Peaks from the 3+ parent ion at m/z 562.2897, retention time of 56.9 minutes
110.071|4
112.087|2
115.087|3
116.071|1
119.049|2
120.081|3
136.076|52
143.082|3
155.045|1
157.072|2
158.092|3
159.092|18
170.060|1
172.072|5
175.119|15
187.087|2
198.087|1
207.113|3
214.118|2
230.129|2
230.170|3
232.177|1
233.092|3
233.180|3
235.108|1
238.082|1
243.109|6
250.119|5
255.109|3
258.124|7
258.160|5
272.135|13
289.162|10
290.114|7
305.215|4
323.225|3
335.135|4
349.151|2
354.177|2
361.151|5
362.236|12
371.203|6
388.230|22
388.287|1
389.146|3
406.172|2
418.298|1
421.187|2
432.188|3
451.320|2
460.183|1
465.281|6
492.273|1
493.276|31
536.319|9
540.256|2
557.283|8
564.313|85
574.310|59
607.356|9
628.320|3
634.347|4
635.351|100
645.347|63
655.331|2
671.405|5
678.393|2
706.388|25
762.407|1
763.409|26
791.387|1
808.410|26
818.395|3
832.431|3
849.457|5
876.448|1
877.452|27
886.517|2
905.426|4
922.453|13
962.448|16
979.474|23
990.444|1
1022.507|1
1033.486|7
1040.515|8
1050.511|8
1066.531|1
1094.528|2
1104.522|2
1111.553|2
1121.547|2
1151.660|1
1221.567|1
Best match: (+304.21)-GMAAAGNYAWVNR - very high
Modified residues: a TMTpro tag on the N-terminus
Intensity explained: 89%
Protein's organism: Rattus norvegicus
Neutral mass: 1683.847 Da
Ion assignments: 112.087 = R-NH3 immonium; 115.087 = internal-AA-CO; 136.076 = Y immonium; 143.082 = internal-AA; 158.092 = y1-NH3; 159.092 = W immonium; 172.072 = internal-GN; 175.119 = y1; 207.113 = internal-YA-CO; 214.118 = internal-VN; 230.129 = internal-AW-CO; 235.108 = internal-YA; 243.109 = internal-AGN; 258.124 = internal-AW; 272.135 = y2-NH3; 289.162 = y2; 305.215 = tag ion; 335.135 = internal-GNY; 349.151 = internal-NYA; 362.236 = b1; 371.203 = y3-NH3; 388.230 = y3; 406.172 = internal-AGNY; 421.187 = internal-YAW; 465.281 = a2; 493.276 = b2; 536.319 = a3; 557.283 = y4-NH3; 564.313 = b3; 574.310 = y4; 607.356 = a4; 628.320 = y5-NH3; 635.351 = b4; 645.347 = y5; 678.393 = a5; 706.388 = b5; 763.409 = b6; 791.387 = y6-NH3; 808.410 = y6; 849.457 = a7; 877.452 = b7; 905.426 = y7-NH3; 922.453 = y7; 962.448 = y8-NH3; 979.474 = y8; 1022.507 = b8-H2O; 1033.486 = y9-NH3; 1040.515 = b8; 1050.511 = y9; 1094.528 = b9-NH3; 1104.522 = y10-NH3; 1111.553 = b9; 1121.547 = y10

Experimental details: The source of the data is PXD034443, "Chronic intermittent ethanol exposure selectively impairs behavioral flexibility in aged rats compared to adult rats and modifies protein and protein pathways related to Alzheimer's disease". The sample material stems from Rattus norvegicus. The digest was prepared with trypsin. Recorded on Q Exactive HF.